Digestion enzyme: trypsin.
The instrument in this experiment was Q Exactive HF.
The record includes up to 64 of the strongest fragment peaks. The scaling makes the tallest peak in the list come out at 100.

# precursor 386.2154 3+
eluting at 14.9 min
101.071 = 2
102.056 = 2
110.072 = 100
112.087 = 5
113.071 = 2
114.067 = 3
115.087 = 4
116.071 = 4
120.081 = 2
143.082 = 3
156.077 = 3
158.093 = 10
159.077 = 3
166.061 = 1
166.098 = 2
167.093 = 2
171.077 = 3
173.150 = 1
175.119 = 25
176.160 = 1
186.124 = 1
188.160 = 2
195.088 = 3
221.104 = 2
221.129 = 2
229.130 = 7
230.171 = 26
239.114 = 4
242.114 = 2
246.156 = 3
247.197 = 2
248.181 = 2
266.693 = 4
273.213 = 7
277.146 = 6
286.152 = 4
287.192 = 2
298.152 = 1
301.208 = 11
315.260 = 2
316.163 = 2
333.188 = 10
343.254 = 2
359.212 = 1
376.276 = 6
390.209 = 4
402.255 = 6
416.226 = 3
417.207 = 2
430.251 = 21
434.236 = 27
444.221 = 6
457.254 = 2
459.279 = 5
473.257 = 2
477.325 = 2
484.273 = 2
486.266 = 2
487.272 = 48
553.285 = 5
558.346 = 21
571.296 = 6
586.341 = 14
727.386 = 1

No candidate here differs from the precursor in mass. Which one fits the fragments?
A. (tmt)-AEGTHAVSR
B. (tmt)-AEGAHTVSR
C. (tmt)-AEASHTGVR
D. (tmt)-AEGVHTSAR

D ((tmt)-AEGVHTSAR). Matched b and y ions by option: 5 for A, 5 for B, 4 for C and 11 for D.

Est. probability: 0.99
Labelled peaks:
m/z 175.12: y1
m/z 246.16: y2
m/z 333.19: y3
m/z 434.24: y4
m/z 571.30: y5
m/z 286.15: y5^2+
m/z 727.39: y7
m/z 301.21: b1
m/z 430.25: b2
m/z 487.27: b3
m/z 586.34: b4
m/z 158.09: y1-NH3
m/z 229.13: y2-NH3
m/z 316.16: y3-NH3
m/z 416.23: y4-H2O
m/z 417.21: y4-NH3
m/z 553.29: y5-H2O
m/z 277.15: y5-H2O^2+
m/z 273.21: a1
m/z 402.26: a2
m/z 459.28: a3
m/z 558.35: a4
m/z 159.08: SA internal
m/z 221.10: HT-H2O internal
m/z 239.11: HT internal
m/z 102.06: immonium E
m/z 110.07: immonium H
m/z 112.09: immonium R-NH3
m/z 230.17: whole tag